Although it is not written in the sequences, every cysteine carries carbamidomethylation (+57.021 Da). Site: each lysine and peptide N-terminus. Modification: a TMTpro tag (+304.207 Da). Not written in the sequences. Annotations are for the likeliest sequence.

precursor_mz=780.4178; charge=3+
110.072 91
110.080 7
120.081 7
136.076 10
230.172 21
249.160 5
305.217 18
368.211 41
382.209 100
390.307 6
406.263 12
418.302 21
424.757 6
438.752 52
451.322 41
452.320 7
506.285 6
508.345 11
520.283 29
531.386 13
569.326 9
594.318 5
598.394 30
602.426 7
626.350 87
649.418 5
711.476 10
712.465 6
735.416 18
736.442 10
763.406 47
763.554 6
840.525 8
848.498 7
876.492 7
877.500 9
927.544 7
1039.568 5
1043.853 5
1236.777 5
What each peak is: 451.322 = y_1+ +K | 598.394 = y_2+ +F | 711.476 = y_3+ +L | 840.525 = y_4+ +E | 927.544 = y_5+ +S | 406.263 = b_1+ +T | 569.326 = b_2+ +Y | 626.350 = b_3+ +G | 763.406 = b_4+ +H | 382.209 = b_4++ | 876.492 = b_5+ +L | 438.752 = b_5++ | 1039.568 = b_6+ +Y | 520.283 = b_6++ | 735.416 = a_4+ | 848.498 = a_5+ | 110.072 = imm H | 120.081 = imm F | 136.076 = imm Y | 305.217 = tag ion
Top hit: TYGHLYMQNSELFK (confident)
Calculated mass: 2338.2277 Da; Share of listed intensity explained: 75%; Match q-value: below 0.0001; Protein's organism: Mus musculus; Observed mass: 2338.232 Da; Stretches of unproven order: M7-N9

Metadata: Organism(s): Mus musculus. The sample: material: medial prefrontal cortex. For digestion, trypsin was used. Instrument: Orbitrap Fusion Lumos.